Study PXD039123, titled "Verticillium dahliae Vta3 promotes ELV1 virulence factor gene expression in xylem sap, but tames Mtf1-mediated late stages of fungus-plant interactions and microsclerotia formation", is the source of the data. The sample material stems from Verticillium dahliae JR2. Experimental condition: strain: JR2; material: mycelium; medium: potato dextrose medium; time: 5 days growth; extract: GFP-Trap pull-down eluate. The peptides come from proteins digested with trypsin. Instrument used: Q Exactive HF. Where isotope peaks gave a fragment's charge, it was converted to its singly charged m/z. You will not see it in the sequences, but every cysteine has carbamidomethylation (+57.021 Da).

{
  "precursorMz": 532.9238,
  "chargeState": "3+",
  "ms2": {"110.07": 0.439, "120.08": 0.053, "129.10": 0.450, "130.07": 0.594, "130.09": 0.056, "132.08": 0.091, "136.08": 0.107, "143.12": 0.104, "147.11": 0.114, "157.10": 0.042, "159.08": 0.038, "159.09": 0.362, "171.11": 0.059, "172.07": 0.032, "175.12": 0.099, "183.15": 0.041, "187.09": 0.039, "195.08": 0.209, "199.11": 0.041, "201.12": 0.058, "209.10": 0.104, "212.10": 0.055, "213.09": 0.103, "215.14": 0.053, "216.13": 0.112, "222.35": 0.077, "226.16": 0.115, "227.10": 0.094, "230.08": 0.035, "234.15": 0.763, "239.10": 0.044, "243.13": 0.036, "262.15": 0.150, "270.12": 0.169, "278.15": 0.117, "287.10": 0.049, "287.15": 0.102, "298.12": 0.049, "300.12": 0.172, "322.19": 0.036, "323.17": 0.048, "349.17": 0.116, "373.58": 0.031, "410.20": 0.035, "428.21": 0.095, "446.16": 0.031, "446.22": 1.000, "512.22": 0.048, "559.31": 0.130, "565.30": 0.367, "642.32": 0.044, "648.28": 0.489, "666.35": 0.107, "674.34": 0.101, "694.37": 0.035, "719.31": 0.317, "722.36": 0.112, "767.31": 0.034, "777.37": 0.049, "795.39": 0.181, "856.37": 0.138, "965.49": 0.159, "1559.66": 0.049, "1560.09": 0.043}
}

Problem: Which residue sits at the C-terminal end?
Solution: Residue: lysine (K).

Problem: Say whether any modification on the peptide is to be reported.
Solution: No, there is none to report.

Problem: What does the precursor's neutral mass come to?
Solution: Multiplying (m/z − 1.00728) by 3 gives a neutral mass of 1595.750 Da.

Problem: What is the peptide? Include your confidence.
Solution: NPKPEWGNDIPDSK, 90%

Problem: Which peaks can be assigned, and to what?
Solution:
y4	446.22
y2	234.15
y1-H2O	129.10
imm(W)	159.09
b2-NH3	195.08
int PDS	300.12
y5	559.31
y3	349.17
y1	147.11
y2-H2O	216.13
y6	674.34
y4-H2O	428.21
y1-NH3	130.09
b2	212.10
int GND	287.10
b3-NH3	323.17
b3-H2O	322.19

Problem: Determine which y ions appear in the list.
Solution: y1, y2, y3, y4, y5 and y6.

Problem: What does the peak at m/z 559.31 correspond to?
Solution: The identity of the m/z 559.31 peak is y5: the last 5 residues (IPDSK), charge 1+.

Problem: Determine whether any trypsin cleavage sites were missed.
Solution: Zero.